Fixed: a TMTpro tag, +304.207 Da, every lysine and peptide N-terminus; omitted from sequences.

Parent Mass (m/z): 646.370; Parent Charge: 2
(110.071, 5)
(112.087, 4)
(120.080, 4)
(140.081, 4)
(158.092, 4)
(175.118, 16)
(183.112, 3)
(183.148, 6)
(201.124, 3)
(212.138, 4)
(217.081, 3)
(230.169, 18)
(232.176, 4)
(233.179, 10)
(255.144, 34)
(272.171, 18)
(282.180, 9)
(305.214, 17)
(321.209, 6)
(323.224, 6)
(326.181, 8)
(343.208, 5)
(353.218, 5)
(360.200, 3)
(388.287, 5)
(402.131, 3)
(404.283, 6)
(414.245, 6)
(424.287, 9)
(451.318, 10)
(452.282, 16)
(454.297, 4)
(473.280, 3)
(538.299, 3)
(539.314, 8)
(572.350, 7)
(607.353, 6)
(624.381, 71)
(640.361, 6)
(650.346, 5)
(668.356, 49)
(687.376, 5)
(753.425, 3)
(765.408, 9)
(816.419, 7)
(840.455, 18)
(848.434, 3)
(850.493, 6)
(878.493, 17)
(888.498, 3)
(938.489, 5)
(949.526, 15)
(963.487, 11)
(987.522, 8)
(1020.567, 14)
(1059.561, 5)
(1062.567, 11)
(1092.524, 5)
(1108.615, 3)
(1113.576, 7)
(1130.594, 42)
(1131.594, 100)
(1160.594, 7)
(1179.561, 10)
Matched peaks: 175.118 -> y1, 272.171 -> y2, 343.208 -> y3, 414.245 -> y4, 624.381 -> y6, 753.425 -> y7, 840.455 -> y8, 452.282 -> b1, 539.314 -> b2, 668.356 -> b3, 765.408 -> b4, 878.493 -> b5, 949.526 -> b6, 1020.567 -> b7, 158.092 -> y1-NH3, 255.144 -> y2-NH3, 326.181 -> y3-NH3, 607.353 -> y6-NH3, 650.346 -> b3-H2O, 424.287 -> a1, 640.361 -> a3, 850.493 -> a5, 217.081 -> SE internal, 282.180 -> PLA internal, 353.218 -> PLAA internal, 112.087 -> immonium R-NH3, 120.080 -> immonium F, 305.214 -> tag ion
Assignment: FSEPLAAPR, confident, 99%
Modified residues: only the fixed ones
Bond coverage: 8 of 8
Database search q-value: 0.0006
Protein: Ubiquitin-like modifier-activating enzyme 1 (Uba1, Q02053)
Protein positions: 936-944
Precursor neutral mass: 1290.725 Da
Specificity: one end was not made by the enzyme
Order not shown by the fragments: none

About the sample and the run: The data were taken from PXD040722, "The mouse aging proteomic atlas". Taxon: Mus musculus. Sample details: strain: C57BL/6J; genotype: wild type; mixed in run: ages 6, 15, 24 and 30 months. Digest: trypsin. Instrument = Orbitrap Fusion Lumos.